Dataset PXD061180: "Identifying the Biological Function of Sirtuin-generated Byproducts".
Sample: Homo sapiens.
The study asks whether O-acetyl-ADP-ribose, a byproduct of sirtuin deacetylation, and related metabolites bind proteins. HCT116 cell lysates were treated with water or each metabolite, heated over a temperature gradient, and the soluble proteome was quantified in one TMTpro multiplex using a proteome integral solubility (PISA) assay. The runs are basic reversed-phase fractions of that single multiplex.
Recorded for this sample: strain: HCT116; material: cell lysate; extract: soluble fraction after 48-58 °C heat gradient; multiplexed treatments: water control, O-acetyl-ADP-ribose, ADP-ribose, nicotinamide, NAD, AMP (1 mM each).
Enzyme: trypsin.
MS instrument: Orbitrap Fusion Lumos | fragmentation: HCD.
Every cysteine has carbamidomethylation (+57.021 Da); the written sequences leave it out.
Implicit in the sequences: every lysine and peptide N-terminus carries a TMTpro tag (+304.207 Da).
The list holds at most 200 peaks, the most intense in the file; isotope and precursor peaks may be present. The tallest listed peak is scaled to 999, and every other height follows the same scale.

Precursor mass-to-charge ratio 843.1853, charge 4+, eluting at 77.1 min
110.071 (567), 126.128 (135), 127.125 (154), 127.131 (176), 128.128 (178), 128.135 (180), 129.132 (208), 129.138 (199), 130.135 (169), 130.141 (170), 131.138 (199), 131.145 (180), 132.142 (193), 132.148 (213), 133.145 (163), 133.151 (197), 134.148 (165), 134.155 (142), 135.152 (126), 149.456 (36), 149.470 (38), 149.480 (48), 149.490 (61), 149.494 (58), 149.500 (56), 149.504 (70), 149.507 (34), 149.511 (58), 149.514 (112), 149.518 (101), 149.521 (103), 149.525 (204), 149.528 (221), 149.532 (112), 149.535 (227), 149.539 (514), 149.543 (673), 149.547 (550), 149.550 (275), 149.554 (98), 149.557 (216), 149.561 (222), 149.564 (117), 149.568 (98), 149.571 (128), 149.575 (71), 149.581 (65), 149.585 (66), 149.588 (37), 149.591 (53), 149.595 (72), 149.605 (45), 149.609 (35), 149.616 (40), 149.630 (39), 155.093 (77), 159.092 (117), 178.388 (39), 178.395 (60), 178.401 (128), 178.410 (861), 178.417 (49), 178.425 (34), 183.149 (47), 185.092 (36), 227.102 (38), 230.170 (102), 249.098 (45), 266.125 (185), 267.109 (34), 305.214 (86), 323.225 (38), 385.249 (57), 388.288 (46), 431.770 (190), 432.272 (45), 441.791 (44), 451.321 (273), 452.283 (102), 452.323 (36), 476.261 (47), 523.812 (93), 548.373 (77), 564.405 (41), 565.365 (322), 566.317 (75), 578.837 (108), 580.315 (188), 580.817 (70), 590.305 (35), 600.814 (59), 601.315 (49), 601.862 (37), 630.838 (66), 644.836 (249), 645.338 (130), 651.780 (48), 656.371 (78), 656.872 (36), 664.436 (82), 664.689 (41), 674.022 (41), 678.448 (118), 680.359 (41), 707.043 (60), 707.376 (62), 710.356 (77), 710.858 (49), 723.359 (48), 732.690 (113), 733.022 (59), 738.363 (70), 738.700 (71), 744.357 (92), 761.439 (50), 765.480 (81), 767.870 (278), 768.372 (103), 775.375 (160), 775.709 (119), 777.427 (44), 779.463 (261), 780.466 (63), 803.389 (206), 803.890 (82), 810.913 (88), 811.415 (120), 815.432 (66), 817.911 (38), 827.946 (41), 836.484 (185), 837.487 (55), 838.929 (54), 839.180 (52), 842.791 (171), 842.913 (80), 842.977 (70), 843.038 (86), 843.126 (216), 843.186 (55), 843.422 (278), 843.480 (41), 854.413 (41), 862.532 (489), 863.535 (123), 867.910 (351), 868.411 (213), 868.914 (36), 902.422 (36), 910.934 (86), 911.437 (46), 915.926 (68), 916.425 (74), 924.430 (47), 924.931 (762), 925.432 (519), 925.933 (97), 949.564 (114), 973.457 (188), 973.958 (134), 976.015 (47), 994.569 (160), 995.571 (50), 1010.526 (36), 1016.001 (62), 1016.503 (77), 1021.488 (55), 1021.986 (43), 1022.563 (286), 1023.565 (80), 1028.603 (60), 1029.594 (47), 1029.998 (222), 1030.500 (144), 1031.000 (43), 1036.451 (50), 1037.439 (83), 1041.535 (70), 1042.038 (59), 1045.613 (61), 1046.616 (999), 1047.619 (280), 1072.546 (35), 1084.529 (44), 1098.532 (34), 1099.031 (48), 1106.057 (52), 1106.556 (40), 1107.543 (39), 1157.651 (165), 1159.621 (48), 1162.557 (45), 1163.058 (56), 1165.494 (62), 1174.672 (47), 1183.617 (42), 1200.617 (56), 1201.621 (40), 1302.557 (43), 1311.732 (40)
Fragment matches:
451.32 → y1 +K
678.45 → y3 +LN
765.48 → y4 +S
862.53 → y5 +P
431.77 → y5(2+)
949.56 → y6 +S
1046.62 → y7 +P
523.81 → y7(2+)
1174.67 → y8 +Q
1311.73 → y9 +H
656.37 → y9(2+)
761.44 → y11(2+) +PL
976.02 → y15(2+)
1041.54 → y16(2+) +M
1106.06 → y17(2+) +E
452.28 → b1 +F
565.37 → b2 +I
664.44 → b3 +V
779.46 → b4 +D
836.48 → b5 +G
1022.56 → b6 +W
1159.62 → b7 +H
580.32 → b7(2+)
644.84 → b8(2+) +E
710.36 → b9(2+) +M
767.87 → b10(2+) +D
803.39 → b11(2+) +A
867.91 → b12(2+) +E
924.93 → b13(2+) +N
973.46 → b14(2+) +P
1030.00 → b15(2+) +L
1098.53 → b16(2+) +H
732.69 → b16(3+)
1162.56 → b17(2+) +Q
775.38 → b17(3+)
1028.60 → y7-18
1029.59 → y7-17
1157.65 → y8-17
578.84 → y8-18(2+)
915.93 → b13-18(2+)
1021.49 → b15-17(2+)
994.57 → a6
838.93 → precursor-17(4+)
843.19 → precursor(4+)
185.09 → internal PS
249.10 → internal HE-18
266.13 → internal HQ
267.11 → internal HE
476.26 → internal PLHQ
110.07 → imm. H
159.09 → imm. W
305.21 → tag ion
126.13 → reporter
127.13 → reporter
127.13 → reporter
128.13 → reporter
128.14 → reporter
129.13 → reporter
129.14 → reporter
130.14 → reporter
130.14 → reporter
131.14 → reporter
131.15 → reporter
132.14 → reporter
132.15 → reporter
133.15 → reporter
133.15 → reporter
134.15 → reporter
134.16 → reporter
135.15 → reporter
432.27 → y5(2+) M+1
452.32 → y1 M+1
580.82 → b7(2+) M+1
645.34 → b8(2+) M+1
656.87 → y9(2+) M+1
710.86 → b9(2+) M+1
733.02 → b16(3+) M+1
768.37 → b10(2+) M+1
775.71 → b17(3+) M+1
780.47 → b4 M+1
803.89 → b11(2+) M+1
837.49 → b5 M+1
839.18 → precursor-17(4+) M+1
863.54 → y5 M+1
868.41 → b12(2+) M+1
868.91 → b12(2+) M+2
916.43 → b13-18(2+) M+1
925.43 → b13(2+) M+1
925.93 → b13(2+) M+2
973.96 → b14(2+) M+1
995.57 → a6 M+1
1021.99 → b15-17(2+) M+1
1023.57 → b6 M+1
1030.50 → b15(2+) M+1
1031.00 → b15(2+) M+2
1042.04 → y16(2+) M+1
1047.62 → y7 M+1
1099.03 → b16(2+) M+1
1106.56 → y17(2+) M+1
1163.06 → b17(2+) M+1
Sequence: FIVDGWHEMDAENPLHQPSPSLNK - high, 99%
Modifications: only the fixed ones
Monoisotopic mass: 3368.7109 Da
Share of listed intensity explained: 60%
Species: Homo sapiens
Measured neutral mass: 3368.712 Da